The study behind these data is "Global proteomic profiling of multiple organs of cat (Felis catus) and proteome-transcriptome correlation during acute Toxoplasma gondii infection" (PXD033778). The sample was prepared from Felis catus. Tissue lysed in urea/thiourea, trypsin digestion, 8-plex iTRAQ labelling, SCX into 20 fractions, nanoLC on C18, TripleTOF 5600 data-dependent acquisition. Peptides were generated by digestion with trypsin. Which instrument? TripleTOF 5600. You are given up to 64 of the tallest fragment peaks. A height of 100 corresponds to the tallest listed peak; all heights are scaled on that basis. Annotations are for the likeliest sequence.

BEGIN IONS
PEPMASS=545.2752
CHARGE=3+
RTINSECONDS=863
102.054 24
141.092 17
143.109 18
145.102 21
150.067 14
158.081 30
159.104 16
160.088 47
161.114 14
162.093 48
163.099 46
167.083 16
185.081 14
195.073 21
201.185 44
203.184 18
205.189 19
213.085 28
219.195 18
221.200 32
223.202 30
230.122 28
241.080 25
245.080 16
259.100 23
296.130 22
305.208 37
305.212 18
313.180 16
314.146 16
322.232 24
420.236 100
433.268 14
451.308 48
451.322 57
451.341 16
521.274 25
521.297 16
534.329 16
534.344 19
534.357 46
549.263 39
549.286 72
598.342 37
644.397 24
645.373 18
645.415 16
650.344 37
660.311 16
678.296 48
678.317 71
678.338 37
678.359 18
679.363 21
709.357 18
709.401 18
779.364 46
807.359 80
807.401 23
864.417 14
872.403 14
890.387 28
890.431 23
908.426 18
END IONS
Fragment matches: E immonium (102.054), cleaved tag (305.208), b1 (420.236), y1 (451.322), a2 (521.297), b2 (549.286), y2 (598.342), b3-H2O (660.311), b3 (678.317), a4 (779.364), b4 (807.359), b5-H2O (890.387), b5 (908.426)
Best hit: [iTRAQ8plex]-DEEETQM[Oxidation]K[iTRAQ8plex]
Match probability: 99%
Other contenders: none found
Modified residues: an iTRAQ 8-plex tag on the N-terminus, oxidation on M7 and an iTRAQ 8-plex tag on K8
Formula: C53[13C]14H112N16[15N]2O26S
Theoretical neutral mass: 1632.8126 Da
Mass error: -5.4 ppm
Matched intensity: 32%
Measured neutral mass: 1632.804 Da
Order not fixed by the main ion series: none